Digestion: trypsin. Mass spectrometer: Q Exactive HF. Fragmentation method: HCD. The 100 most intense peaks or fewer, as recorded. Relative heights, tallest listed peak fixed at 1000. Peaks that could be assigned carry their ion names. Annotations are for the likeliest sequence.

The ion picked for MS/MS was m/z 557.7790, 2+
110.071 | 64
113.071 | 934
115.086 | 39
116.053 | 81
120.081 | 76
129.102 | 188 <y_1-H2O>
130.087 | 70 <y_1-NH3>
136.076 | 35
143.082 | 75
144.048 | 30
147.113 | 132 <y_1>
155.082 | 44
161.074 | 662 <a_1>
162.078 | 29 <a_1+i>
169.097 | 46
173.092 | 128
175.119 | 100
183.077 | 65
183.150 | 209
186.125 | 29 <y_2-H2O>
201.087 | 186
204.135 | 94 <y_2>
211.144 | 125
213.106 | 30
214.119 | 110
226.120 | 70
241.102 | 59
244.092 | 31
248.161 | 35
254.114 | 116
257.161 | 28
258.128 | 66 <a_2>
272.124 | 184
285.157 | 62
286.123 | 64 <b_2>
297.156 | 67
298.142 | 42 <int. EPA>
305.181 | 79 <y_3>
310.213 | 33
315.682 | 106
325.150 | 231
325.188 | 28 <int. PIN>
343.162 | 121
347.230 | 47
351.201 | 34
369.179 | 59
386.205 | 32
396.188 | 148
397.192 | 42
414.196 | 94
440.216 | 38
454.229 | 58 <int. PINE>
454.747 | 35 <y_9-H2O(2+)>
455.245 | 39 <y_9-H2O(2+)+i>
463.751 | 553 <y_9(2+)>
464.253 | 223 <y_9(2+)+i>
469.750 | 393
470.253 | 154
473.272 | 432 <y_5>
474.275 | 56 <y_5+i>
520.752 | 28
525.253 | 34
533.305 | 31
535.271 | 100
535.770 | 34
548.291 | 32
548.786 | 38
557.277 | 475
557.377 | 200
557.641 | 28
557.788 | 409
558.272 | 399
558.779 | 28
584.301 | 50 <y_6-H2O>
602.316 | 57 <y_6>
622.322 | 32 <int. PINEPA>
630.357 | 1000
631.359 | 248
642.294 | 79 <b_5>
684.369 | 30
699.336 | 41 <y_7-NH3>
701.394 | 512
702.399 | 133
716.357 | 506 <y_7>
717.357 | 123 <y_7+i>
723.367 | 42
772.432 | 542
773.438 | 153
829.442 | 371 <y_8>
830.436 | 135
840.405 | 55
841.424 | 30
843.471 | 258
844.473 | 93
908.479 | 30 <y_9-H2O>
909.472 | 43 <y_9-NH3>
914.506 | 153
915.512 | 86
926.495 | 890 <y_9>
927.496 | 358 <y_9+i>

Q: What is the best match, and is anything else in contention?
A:
#1 [Carbamidomethyl]-MPINEPATGK, high

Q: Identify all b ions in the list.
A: b2 and b5.

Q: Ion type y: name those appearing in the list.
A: y1, y2, y3, y5, y6, y7, y8 and y9.

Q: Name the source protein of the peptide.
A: 4-hydroxyphenylpyruvate dioxygenase (F2P81_008570, A0A6A4SSB7), residues 267 to 276; number of other genes with the same peptide: 2.